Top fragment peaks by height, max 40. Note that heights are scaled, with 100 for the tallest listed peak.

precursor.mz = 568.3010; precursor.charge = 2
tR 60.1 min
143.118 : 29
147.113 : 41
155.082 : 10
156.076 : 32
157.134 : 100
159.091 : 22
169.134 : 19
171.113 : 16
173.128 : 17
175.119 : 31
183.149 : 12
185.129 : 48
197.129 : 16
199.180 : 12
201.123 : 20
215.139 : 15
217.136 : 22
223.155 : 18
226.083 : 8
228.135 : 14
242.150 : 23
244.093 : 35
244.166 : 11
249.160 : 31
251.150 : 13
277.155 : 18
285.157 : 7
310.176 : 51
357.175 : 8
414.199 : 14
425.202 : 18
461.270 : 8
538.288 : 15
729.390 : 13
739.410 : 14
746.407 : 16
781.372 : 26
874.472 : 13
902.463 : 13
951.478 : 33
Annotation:
143.118,LG-CO internal
147.113,y1
157.134,a2
171.113,LG internal
185.129,b2
226.083,NE-H2O internal
228.135,LN internal
242.150,b3
244.093,NE internal
285.157,GLN internal
310.176,y2
357.175,LNE internal
414.199,GLNE internal
425.202,y3
538.288,y4
781.372,y6
951.478,y8
Best hit: ALGLNEIDYK
Probability: 0.99
Monoisotopic mass: 1134.5921 Da
Matched intensity: 55%
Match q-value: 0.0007
Neutral mass: 1134.587 Da
Residues the ladder does not order: A1-L2, N5-E6

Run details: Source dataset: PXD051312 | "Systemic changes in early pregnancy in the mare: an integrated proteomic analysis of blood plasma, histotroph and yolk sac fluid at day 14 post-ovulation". Taxon: Equus caballus. Proteins were proteolysed with trypsin. Ion dissociation was performed by HCD.